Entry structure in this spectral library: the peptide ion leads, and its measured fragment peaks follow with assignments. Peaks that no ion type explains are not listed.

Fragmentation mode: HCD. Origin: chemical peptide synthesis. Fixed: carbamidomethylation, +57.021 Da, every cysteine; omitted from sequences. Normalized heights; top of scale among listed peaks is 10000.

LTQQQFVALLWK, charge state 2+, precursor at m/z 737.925
<pre>
1260.700 / 1599 (y10)
1243.685 / 1285 (y10-NH3)
1142.650 / 1155 (b10)
1132.650 / 5073 (y9)
1115.629 / 1866 (y9-NH3)
1029.565 / 1687 (b9)
1011.561 / 773 (b9-H2O)
1004.591 / 4058 (y8)
987.562 / 1528 (y8-NH3)
916.486 / 1527 (b8)
899.469 / 652 (b8-NH3)
876.533 / 5615 (y7)
845.459 / 915 (b7)
827.438 / 568 (b7-H2O)
728.928 / 1937 (precursor-H2O²⁺)
728.378 / 572 (b6-H2O)
681.386 / 1249 (y11²⁺)
672.873 / 1310 (y11-NH3²⁺)
630.857 / 2083 (y10²⁺)
630.398 / 5815 (y5)
622.355 / 5220 (y10-NH3²⁺)
599.316 / 986 (b5)
582.289 / 570 (b5-NH3)
559.362 / 2402 (y4)
471.257 / 1299 (b4)
446.276 / 4961 (y3)
358.171 / 931 (int(TQQ))
343.198 / 646 (b3)
333.192 / 10000 (y2)
325.187 / 2739 (b3-H2O)
316.165 / 719 (y2-NH3)
257.124 / 2117 (int(QQ))
230.113 / 1209 (int(TQ))
215.140 / 1567 (b2)
197.128 / 1070 (b2-H2O)
187.145 / 1721 (a2)
159.092 / 830 (imm(W))
147.113 / 2380 (y1)
130.086 / 576 (y1-NH3)
129.102 / 1453 (y1-H2O)
101.071 / 1959 (imm(Q))
</pre>
ID confidence: confident

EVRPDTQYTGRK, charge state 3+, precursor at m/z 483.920
<pre>
826.405 / 3257 (b7)
808.395 / 1219 (b7-H2O)
798.413 / 537 (a7)
752.405 / 751 (y6)
735.379 / 1803 (y6-NH3)
698.348 / 3323 (b6)
680.336 / 3203 (b6-H2O)
660.854 / 520 (y11²⁺)
652.339 / 711 (y11-NH3²⁺)
624.347 / 10000 (y5)
611.320 / 1276 (y10²⁺)
606.338 / 654 (y5-H2O)
602.810 / 908 (y10-NH3²⁺)
597.300 / 3828 (b5)
579.289 / 4934 (b5-H2O)
533.271 / 374 (y9²⁺)
478.246 / 1531 (precursor-NH3³⁺)
477.916 / 1417 (precursor-H2O³⁺)
461.283 / 9590 (y4)
444.257 / 609 (y4-NH3)
443.272 / 399 (y4-H2O)
427.231 / 555 (y7²⁺)
385.222 / 718 (b3)
368.194 / 2145 (b3-NH3)
367.701 / 705 (y6-H2O²⁺)
367.209 / 2393 (b3-H2O)
360.235 / 3149 (y3)
340.674 / 1348 (b6-H2O²⁺)
315.178 / 410 (int(TGR))
312.677 / 1265 (y5²⁺)
231.145 / 1223 (y4²⁺)
230.114 / 385 (int(TQ))
211.108 / 474 (b2-H2O)
201.123 / 1461 (a2)
136.076 / 5107 (imm(Y))
</pre>
ID confidence: confident